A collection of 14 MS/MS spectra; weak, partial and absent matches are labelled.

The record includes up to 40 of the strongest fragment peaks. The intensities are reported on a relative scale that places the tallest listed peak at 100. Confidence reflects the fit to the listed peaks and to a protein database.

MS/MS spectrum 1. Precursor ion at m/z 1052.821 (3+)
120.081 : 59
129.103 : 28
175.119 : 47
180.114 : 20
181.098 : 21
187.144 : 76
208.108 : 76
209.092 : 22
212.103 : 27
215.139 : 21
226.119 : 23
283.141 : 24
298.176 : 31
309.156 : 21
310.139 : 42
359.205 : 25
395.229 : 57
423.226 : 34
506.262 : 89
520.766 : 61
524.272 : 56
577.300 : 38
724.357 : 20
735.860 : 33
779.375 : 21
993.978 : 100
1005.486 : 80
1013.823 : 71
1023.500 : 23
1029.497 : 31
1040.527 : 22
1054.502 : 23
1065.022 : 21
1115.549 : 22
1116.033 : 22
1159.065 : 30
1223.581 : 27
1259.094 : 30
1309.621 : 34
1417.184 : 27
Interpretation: QPTITAESTAAPGGAFSPFGEPS[Phospho]GSGSRAPSR isolated at M+1 (prob. 0.35); alternatively QPTITAESTAAPGGAFSPFGEPSGSGS[Phospho]RAPSR isolated at M+1 (prob. 0.25); alternatively QPTITAESTAAPGGAFSPFGEPSGS[Phospho]GSRAPSR isolated at M+1 (prob. 0.25)
Localization is not certain.
Fragment ions (first sequence):
120.081,imm(F)
175.119,y_1
187.144,int TI-CO
208.108,b_2-H2O
209.092,b_2-NH3
212.103,int PGG
215.139,int TI
226.119,b_2
283.141,int APGG
309.156,b_3-H2O
310.139,b_3-NH3
359.205,y_3
423.226,b_4-NH3
520.766,y_11-H3PO4^2
524.272,b_5-NH3
724.357,b_7-NH3
735.860,y_15-H3PO4^2
779.375,y_16-H3PO4^2
993.978,y_21-H3PO4^2
1029.497,y_22-H3PO4^2
1040.527,y_11-H3PO4
1054.502,b_11-NH3
1065.022,y_23-H3PO4^2
1115.549,y_24-H3PO4^2
1159.065,y_25-H3PO4^2
1223.581,y_26-H3PO4^2
1259.094,y_27-H3PO4^2
1309.621,y_28-H3PO4^2

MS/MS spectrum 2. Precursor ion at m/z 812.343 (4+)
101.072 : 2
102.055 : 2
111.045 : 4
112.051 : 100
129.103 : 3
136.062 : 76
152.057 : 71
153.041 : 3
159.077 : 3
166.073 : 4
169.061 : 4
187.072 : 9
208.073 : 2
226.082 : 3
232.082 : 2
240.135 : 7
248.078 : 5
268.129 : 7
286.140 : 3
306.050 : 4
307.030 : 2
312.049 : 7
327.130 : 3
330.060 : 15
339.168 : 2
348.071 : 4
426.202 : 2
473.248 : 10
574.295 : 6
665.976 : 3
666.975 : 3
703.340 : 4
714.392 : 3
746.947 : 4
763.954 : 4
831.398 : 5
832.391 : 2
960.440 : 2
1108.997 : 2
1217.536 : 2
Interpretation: EGVASSGS[Phospho]QETGDAGRKSEDAGEEGAETPNSR isolated at M+1 (prob. 0.20); alternatively EGVASSGSQETGDAGRKS[Phospho]EDAGEEGAETPNSR isolated at M+1 (prob. 0.20); alternatively EGVASS[Phospho]GSQETGDAGRKSEDAGEEGAETPNSR isolated at M+1 (prob. 0.15); alternatively EGVAS[Phospho]SGSQETGDAGRKSEDAGEEGAETPNSR isolated at M+1 (prob. 0.15)
Localization is not certain.
Fragment ions (first sequence):
101.072,imm(Q)
102.055,a_1
159.077,a_2
169.061,b_2-H2O
187.072,b_2
268.129,b_3-H2O
286.140,b_3
339.168,b_4-H2O
426.202,b_5-H2O
473.248,y_4
574.295,y_5
703.340,y_6
831.398,y_8
960.440,y_9
1108.997,y_22-NH3^2
1217.536,y_12

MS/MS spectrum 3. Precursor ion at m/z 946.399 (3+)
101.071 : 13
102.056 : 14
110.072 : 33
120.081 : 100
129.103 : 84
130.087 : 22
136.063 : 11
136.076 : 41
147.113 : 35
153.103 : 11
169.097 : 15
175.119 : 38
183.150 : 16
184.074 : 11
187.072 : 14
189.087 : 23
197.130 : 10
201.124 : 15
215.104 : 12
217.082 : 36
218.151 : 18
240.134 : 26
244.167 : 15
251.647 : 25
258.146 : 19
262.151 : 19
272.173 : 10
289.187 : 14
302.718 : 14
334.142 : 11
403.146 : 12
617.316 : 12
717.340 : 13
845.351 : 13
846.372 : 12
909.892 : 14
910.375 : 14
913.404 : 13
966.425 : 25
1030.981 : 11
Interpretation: SEADFEKLEAES[Phospho]GEEEIMDDNGRR isolated at M+1 (prob. 0.90)
Chemical formula: C111H175N32O51PS | Share of listed intensity explained: 36%
Fragment ions:
102.056,imm(E)
120.081,imm(F)
175.119,y_1
189.087,a_2
217.082,b_2
251.647,y_4^2
334.142,int ADF
403.146,b_4
617.316,y_5
913.404,prec-H3PO4^3
966.425,y_17-H3PO4^2

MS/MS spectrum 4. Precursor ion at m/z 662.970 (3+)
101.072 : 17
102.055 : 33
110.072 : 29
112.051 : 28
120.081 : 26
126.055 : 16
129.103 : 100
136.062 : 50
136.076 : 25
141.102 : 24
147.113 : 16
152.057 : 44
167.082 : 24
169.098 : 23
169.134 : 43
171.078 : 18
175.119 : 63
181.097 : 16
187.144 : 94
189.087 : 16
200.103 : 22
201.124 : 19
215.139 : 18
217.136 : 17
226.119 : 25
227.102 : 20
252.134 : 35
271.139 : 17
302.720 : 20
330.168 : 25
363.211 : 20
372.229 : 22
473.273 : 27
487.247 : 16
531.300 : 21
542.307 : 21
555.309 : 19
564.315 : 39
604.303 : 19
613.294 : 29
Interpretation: unknown

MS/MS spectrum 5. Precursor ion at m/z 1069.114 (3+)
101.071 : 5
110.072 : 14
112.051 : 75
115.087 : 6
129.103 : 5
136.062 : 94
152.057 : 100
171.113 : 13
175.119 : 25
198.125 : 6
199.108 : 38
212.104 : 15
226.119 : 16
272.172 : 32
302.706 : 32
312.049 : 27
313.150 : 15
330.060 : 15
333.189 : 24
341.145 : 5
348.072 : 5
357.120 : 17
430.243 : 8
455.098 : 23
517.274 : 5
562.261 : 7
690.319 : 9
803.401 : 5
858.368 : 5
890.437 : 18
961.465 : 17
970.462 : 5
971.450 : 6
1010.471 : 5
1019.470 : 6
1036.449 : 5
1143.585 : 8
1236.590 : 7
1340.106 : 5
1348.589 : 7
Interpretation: TPNPQS[Phospho]SSSSSQSQSQHQS[Phospho]LASIQNDSAR isolated at M+1 (prob. 0.10); alternatively TPNPQSS[Phospho]SSSSQSQSQHQS[Phospho]LASIQNDSAR isolated at M+1 (prob. 0.10); alternatively TPNPQSSSSSSQSQS[Phospho]QHQS[Phospho]LASIQNDSAR isolated at M+1 (prob. 0.10); alternatively TPNPQSSS[Phospho]SSSQSQSQHQS[Phospho]LASIQNDSAR isolated at M+1 (prob. 0.10)
Localization is not certain.
Fragment ions (first sequence):
101.071,imm(Q)
110.072,imm(H)
171.113,a_2
175.119,y_1
199.108,b_2
313.150,b_3
333.189,y_3
562.261,y_5
690.319,y_6
803.401,y_7
890.437,y_8
961.465,y_9
1143.585,y_11-H3PO4

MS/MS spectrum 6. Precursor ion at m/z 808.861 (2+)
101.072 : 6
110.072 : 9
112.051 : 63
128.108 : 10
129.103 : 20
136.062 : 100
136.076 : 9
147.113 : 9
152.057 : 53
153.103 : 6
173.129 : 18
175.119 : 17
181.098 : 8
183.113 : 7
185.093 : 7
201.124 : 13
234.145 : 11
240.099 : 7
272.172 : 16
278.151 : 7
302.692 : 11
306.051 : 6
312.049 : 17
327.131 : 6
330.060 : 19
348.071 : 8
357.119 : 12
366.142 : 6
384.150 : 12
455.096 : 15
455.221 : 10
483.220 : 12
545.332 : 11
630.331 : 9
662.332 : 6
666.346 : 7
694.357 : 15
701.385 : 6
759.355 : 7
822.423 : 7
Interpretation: VTDGSDLESS[Phospho]PTISK isolated at M+1 (prob. 0.50); alternatively VTDGSDLES[Phospho]SPTISK isolated at M+1 (prob. 0.25)
Localization is not certain.
Fragment ions (first sequence):
129.103,y_1-H2O
147.113,y_1
173.129,a_2
183.113,b_2-H2O
201.124,b_2
234.145,y_2
545.332,y_5
701.385,y_7-H3PO4
759.355,prec-H3PO4^2

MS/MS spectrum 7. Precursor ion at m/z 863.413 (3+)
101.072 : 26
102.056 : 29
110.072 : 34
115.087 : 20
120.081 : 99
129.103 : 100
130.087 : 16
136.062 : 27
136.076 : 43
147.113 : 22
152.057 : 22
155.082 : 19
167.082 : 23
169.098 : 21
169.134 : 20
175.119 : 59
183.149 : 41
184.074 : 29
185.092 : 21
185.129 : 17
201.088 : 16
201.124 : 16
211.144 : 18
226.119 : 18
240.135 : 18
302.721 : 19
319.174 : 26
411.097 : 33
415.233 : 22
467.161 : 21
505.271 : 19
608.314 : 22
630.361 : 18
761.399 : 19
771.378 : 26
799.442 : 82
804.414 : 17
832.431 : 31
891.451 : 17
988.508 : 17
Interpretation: AATTLHHSTVVDQAS[Phospho]PSSSPTIGSR isolated at M+1 (prob. 0.30); alternatively AATTLHHS[Phospho]TVVDQASPSSSPTIGSR isolated at M+1 (prob. 0.20); alternatively AAT[Phospho]TLHHSTVVDQASPSSSPTIGSR isolated at M+1 (prob. 0.15); alternatively AATTLHHST[Phospho]VVDQASPSSSPTIGSR isolated at M+1 (prob. 0.15)
Localization is not certain.
Fragment ions (first sequence):
101.072,imm(Q)
110.072,imm(H)
115.087,a_2
175.119,y_1
226.119,b_3-H2O
319.174,y_3
415.233,y_4-NH3
608.314,b_12-H2O^2
630.361,y_6
804.414,y_8
891.451,y_9
988.508,y_10

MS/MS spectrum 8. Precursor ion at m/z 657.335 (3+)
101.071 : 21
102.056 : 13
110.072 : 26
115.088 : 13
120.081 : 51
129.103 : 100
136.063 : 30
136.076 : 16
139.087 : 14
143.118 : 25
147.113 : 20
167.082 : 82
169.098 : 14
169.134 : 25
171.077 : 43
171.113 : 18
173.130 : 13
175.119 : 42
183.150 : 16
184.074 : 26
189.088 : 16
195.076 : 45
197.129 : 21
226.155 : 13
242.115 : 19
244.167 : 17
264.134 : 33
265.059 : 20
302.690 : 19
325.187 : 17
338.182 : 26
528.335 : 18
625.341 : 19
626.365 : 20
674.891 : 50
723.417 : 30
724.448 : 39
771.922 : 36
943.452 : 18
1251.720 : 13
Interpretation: STAPS[Phospho]PPPSAGSKPVPQRK isolated at M+1 (prob. 0.75); alternatively S[Phospho]TAPSPPPSAGSKPVPQRK isolated at M+1 (prob. 0.05); alternatively ST[Phospho]APSPPPSAGSKPVPQRK isolated at M+1 (prob. 0.05)
Localization is not certain.
Fragment ions (first sequence):
101.071,imm(Q)
129.103,y_1-H2O
147.113,y_1
171.077,b_2-H2O
189.088,b_2
242.115,b_3-H2O
325.187,int VPQ
626.365,y_12^2
674.891,y_13^2
723.417,y_14^2
724.448,y_6
1251.720,y_12

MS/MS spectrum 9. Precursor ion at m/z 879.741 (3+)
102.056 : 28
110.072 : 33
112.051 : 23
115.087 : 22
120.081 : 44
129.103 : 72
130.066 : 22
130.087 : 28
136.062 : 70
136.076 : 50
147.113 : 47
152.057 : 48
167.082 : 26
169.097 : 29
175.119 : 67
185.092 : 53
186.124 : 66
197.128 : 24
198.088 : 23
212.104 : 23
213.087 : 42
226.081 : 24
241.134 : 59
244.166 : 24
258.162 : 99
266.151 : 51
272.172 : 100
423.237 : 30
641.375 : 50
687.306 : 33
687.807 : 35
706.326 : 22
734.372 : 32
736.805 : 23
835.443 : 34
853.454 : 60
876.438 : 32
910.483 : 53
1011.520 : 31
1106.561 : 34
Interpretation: GGTNPLSMVS[Phospho]PSASSATTGPDAQAVPR isolated at M+1 (prob. 0.30); alternatively GGTNPLSMVSPSASS[Phospho]ATTGPDAQAVPR isolated at M+1 (prob. 0.15); alternatively GGTNPLSMVSPSASSAT[Phospho]TGPDAQAVPR isolated at M+1 (prob. 0.15); alternatively GGTNPLSMVSPSAS[Phospho]SATTGPDAQAVPR isolated at M+1 (prob. 0.05)
Localization is not certain.
Fragment ions (first sequence):
175.119,y_1
186.124,y_3^2
198.088,b_3-H2O
272.172,y_2
641.375,y_6
835.443,y_8-H2O
853.454,y_8
910.483,y_9
1011.520,y_10

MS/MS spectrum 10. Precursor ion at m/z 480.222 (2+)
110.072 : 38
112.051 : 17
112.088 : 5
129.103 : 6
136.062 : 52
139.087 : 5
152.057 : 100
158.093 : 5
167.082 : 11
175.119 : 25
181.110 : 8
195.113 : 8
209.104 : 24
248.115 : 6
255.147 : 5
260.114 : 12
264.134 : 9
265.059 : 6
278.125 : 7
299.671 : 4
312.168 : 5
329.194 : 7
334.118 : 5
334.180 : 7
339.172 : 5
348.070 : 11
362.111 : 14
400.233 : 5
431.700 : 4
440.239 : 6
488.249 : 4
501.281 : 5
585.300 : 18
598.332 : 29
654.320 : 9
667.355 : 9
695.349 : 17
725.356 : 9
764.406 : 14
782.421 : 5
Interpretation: PPS[Phospho]PTAGPR (prob. 0.99)
Chemical formula: C38H63N12O15P | Share of listed intensity explained: 31% | Termini: one end was not made by the enzyme
Fragment ions:
112.088,imm(R-NH3)
158.093,y_1-NH3
175.119,y_1
195.113,b_2
255.147,y_2-NH3
264.134,b_3-H3PO4
299.671,y_6^2
312.168,y_3-NH3
329.194,y_3
334.118,a_3
334.180,y_7-H3PO4^2
362.111,b_3
400.233,y_4
431.700,y_8^2
501.281,y_5
598.332,y_6
667.355,y_7-H3PO4
764.406,y_8-H3PO4

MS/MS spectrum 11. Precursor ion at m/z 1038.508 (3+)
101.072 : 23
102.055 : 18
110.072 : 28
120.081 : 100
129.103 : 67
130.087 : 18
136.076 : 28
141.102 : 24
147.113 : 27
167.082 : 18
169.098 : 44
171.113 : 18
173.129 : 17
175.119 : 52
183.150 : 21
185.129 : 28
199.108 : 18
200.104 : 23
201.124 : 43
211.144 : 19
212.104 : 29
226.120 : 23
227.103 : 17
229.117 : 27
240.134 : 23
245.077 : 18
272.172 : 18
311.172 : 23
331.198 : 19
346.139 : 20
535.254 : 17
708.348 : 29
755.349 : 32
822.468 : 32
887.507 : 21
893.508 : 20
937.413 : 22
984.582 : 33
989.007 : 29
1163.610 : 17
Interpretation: NRSTENLEDVFDTVAGAGAT[Phospho]PTPAVTTVAK isolated at M+1 (prob. 0.30)
Fragment ions:
102.055,imm(E)
120.081,imm(F)
129.103,y_1-H2O
130.087,y_1-NH3
147.113,y_1
200.104,int AGA
201.124,y_2-NH3
887.507,y_9
984.582,y_10

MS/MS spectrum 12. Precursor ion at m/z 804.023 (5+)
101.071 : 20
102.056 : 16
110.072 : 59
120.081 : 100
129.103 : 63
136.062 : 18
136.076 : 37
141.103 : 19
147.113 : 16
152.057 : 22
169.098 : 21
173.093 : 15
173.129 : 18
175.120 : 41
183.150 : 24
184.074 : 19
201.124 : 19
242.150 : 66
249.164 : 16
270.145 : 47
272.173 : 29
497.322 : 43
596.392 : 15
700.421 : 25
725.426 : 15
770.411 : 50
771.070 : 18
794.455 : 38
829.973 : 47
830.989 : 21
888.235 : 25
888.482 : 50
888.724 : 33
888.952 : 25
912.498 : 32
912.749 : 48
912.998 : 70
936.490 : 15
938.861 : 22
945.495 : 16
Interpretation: SS[Phospho]LPPATSEHLAAASRPLSTTTVASTPRPPQVEVPKPR isolated at M+2 (prob. 0.30); alternatively S[Phospho]SLPPATSEHLAAASRPLSTTTVASTPRPPQVEVPKPR isolated at M+2 (prob. 0.25); alternatively SSLPPATS[Phospho]EHLAAASRPLSTTTVASTPRPPQVEVPKPR isolated at M+2 (prob. 0.10); alternatively SSLPPAT[Phospho]SEHLAAASRPLSTTTVASTPRPPQVEVPKPR isolated at M+2 (prob. 0.05)
Localization is not certain.
Fragment ions (first sequence):
101.071,imm(Q)
102.056,imm(E)
110.072,imm(H)
175.120,y_1
249.164,y_4^2
270.145,b_3-H3PO4
272.173,y_2
497.322,y_4
596.392,y_5
700.421,y_12^2
725.426,y_6
794.455,y_14^2
829.973,y_15^2
938.861,y_27^3

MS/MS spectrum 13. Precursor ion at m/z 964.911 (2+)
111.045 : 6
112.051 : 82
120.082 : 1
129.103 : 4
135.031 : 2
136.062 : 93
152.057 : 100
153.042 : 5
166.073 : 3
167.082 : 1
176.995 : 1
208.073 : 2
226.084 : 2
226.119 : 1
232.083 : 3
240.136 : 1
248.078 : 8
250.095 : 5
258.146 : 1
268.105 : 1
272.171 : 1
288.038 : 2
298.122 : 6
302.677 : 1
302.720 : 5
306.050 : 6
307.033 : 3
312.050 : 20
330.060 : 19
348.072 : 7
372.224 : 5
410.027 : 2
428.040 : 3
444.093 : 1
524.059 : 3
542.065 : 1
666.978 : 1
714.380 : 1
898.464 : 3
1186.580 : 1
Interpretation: STS[Phospho]PMASSNSPSPSGTPQK isolated at M+1 (prob. 0.15); alternatively S[Phospho]TSPMASSNSPSPSGTPQK isolated at M+1 (prob. 0.15); alternatively STSPMASSNS[Phospho]PSPSGTPQK isolated at M+1 (prob. 0.10); alternatively STSPMAS[Phospho]SNSPSPSGTPQK isolated at M+1 (prob. 0.10)
Localization is not certain.
Fragment ions (first sequence):
129.103,y_1-H2O
258.146,y_2-NH3
372.224,y_3
714.380,y_7
898.464,y_9
1186.580,y_12

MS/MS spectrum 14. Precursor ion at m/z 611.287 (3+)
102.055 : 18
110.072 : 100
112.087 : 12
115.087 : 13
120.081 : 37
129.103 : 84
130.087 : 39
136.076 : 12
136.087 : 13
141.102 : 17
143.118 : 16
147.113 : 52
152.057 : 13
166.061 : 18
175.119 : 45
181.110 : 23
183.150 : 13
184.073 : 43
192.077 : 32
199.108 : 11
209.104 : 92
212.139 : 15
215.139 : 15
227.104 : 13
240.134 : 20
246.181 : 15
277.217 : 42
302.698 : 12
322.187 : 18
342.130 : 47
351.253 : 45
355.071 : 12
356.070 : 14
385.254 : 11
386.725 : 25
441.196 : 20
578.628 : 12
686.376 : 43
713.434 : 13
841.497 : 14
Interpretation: AHLEKEGS[Phospho]VDPEDVVK (prob. 0.90)
Chemical formula: C75H123N20O31P | Share of listed intensity explained: 51% | Termini: one end was not made by the enzyme
Fragment ions:
102.055,imm(E)
110.072,imm(H)
129.103,y_1-H2O
130.087,y_1-NH3
147.113,y_1
181.110,a_2
209.104,b_2
246.181,y_2
322.187,b_3
342.130,int DPE
441.196,int VDPE
578.628,prec-H3PO4^3
686.376,y_6

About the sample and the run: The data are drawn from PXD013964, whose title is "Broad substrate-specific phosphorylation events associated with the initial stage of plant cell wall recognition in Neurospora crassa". The sample originates from Neurospora crassa. The peptides come from proteins digested with trypsin. For these measurements the instrument was Q Exactive.